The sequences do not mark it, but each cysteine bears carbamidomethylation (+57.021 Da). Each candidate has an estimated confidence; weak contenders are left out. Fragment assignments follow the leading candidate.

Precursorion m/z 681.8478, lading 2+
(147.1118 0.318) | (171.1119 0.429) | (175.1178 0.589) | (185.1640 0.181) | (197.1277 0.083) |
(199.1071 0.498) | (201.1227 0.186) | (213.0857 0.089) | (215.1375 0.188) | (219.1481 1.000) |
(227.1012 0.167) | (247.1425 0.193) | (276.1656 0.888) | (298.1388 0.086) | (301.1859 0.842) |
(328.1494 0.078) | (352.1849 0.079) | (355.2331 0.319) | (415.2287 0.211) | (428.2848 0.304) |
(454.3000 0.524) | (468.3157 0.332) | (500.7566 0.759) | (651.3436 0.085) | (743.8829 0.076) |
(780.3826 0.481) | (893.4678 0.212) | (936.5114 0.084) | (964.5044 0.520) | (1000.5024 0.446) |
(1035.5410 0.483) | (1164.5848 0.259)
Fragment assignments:
175.1178 → y1
276.1656 → y2
651.3436 → y5
780.3826 → y6
893.4678 → y7
964.5044 → y8
1035.5410 → y9
1164.5848 → y10
199.1071 → b2
328.1494 → b3
171.1119 → a2
227.1012 → int(PE)
298.1388 → int(PEA)
Interpretation: TPEAALEFIDTR
Confidence: 0.99
Other contenders: -
Modifications: none
Elemental formula: C60H95N15O21
Calculated monoisotopic mass: 1361.6827 Da
Mass error: -1.2 ppm
Intensity explained: 43%
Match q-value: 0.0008
Neutral mass: 1361.681 Da
Residues whose order the peaks leave open: T1-P2, F8-D10

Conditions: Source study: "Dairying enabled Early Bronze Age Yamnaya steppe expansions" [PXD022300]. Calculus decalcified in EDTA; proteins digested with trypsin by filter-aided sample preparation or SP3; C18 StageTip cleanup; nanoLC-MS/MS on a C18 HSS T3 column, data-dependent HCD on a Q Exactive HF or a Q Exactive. Sample conditions: organism: Homo sapiens; material: dental calculus (ancient). Protease: trypsin. Instrument: Q Exactive HF.